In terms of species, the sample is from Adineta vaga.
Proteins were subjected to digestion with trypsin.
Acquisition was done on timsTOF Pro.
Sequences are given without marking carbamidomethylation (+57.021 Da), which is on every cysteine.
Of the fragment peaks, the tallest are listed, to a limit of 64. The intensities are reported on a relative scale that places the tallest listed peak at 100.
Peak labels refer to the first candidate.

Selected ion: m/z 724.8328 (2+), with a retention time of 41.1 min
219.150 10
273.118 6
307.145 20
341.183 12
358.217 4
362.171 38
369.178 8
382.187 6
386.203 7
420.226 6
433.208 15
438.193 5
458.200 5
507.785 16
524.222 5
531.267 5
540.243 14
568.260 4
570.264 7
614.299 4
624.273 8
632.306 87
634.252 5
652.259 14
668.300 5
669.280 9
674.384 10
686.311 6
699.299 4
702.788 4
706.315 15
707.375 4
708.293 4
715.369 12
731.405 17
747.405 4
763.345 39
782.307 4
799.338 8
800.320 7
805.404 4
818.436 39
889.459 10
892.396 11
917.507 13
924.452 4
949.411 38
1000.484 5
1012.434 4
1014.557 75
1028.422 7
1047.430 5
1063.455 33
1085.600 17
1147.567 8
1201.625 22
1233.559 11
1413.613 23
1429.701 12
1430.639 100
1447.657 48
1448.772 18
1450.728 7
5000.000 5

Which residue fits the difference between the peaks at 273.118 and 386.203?
Difference 113.085, in line with leucine or isoleucine (L/I) (residue mass 113.084).

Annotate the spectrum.
y2 +CK (307.145), y3 +I (420.226), y5 +PD (632.306), y6 +M (763.345), y7 +E (892.396), y8 +G (949.411), y9 +N (1063.455), y11 +GL (1233.559), b3 +QSG (273.118), b4 +L (386.203), b7 +NGE (686.311), y5-H2O (614.299), b4-NH3 (369.178), b6-NH3 (540.243), b7-H2O (668.300), b7-NH3 (669.280), b8-H2O (799.338), b8-NH3 (800.320)

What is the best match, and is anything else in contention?
QSGLNGEMPDICK
Probability: 0.99
Other possibilities: -